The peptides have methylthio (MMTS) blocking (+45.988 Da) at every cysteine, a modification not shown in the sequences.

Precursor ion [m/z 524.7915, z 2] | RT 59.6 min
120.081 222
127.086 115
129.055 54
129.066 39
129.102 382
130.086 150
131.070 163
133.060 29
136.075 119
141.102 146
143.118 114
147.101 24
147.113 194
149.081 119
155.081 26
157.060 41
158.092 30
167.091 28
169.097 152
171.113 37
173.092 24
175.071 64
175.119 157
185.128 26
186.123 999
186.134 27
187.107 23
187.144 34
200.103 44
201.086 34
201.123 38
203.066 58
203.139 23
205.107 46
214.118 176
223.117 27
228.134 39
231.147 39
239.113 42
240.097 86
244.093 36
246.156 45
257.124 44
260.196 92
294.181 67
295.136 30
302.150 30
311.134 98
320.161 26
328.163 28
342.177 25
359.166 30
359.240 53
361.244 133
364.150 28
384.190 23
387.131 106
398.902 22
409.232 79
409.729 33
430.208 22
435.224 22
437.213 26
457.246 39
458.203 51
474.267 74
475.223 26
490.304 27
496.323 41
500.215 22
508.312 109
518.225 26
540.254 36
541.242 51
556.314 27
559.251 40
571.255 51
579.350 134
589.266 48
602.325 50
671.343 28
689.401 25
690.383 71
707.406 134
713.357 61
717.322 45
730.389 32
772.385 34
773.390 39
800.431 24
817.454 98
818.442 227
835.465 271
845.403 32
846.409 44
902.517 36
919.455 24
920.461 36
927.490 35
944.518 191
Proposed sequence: NVQQAFTLK
How sure: almost certain, 99%
Mods: none
Formula: C47H77N13O14
Monoisotopic mass: 1047.5713 Da
Mass error: -2.7 ppm
Explained intensity: 49%
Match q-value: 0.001
Protein match: phosphoenolpyruvate carboxylase (AXG93_2442s1010, A0A176VE82)
Taxon: Marchantia polymorpha
Cleavage: one end was not made by the enzyme
Residues the ladder does not order: N1-V2
Peak assignments: 120.081 is immonium F | 129.102 is y1-H2O | 130.086 is y1-NH3 | 147.113 is y1 | 186.123 is a2 | 200.103 is int QA | 214.118 is b2 | 228.134 is int VQ | 257.124 is int QQ | 260.196 is y2 | 302.150 is int AFT-H2O | 320.161 is int AFT | 328.163 is int QQA | 342.177 is b3 | 361.244 is y3 | 409.232 is y7-H2O²⁺ | 490.304 is y4-H2O | 508.312 is y4 | 579.350 is y5 | 689.401 is y6-H2O | 690.383 is y6-NH3 | 707.406 is y6 | 817.454 is y7-H2O | 818.442 is y7-NH3 | 835.465 is y7

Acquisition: The sample analysed here came from Marchantia polymorpha. Proteolysis: trypsin. Fragmentation was carried out by HCD, with Orbitrap Exploris 480 as the instrument.